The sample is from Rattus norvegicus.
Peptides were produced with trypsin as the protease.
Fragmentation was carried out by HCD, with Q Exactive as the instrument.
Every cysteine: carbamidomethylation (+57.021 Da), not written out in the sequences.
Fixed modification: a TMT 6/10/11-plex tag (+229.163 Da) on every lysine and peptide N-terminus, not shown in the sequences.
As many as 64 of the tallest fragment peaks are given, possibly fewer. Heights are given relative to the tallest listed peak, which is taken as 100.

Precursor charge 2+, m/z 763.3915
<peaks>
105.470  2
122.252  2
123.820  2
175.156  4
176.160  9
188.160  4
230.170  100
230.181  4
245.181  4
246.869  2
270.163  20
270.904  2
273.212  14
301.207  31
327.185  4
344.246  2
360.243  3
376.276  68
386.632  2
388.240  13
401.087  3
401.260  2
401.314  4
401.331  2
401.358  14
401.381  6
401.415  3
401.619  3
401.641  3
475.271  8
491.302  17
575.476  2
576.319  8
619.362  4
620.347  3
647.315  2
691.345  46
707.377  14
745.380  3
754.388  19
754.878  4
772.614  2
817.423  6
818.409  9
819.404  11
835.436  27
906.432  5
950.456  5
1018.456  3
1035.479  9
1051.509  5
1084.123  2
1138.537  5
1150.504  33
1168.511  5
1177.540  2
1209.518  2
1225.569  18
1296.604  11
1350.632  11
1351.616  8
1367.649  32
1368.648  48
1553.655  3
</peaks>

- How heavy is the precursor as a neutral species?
  Applying (m/z − 1.00728) × 2 yields 1524.768 Da.

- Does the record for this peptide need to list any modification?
  Modifications to report: none.

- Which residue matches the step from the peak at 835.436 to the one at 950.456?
  The observed gap, 115.020, agrees with the residue mass of aspartate (D), 115.027.

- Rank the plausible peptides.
  ASSTDQSEDK 99%

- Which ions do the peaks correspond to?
  376.28 → y1
491.30 → y2
620.35 → y3
707.38 → y4
835.44 → y5
950.46 → y6
1051.51 → y7
1138.54 → y8
1225.57 → y9
301.21 → b1
388.24 → b2
475.27 → b3
576.32 → b4
691.35 → b5
819.40 → b6
906.43 → b7
1035.48 → b8
1150.50 → b9
817.42 → y5-H2O
818.41 → y5-NH3
1018.46 → b8-NH3
273.21 → a1
360.24 → a2
754.39 → precursor-H2O^2
754.88 → precursor-NH3^2
230.17 → intact tag

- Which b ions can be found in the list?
  b1, b2, b3, b4, b5, b6, b7, b8 and b9.

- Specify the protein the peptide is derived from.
  Potassium channel tetramerization domain containing 12 (Kctd12, A0A8I5Y7I2), residues 305 to 314.

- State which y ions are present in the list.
  y1, y2, y3, y4, y5, y6, y7, y8 and y9.

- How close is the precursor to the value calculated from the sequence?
  The error is +0.7 ppm relative to the theoretical m/z of 763.3909.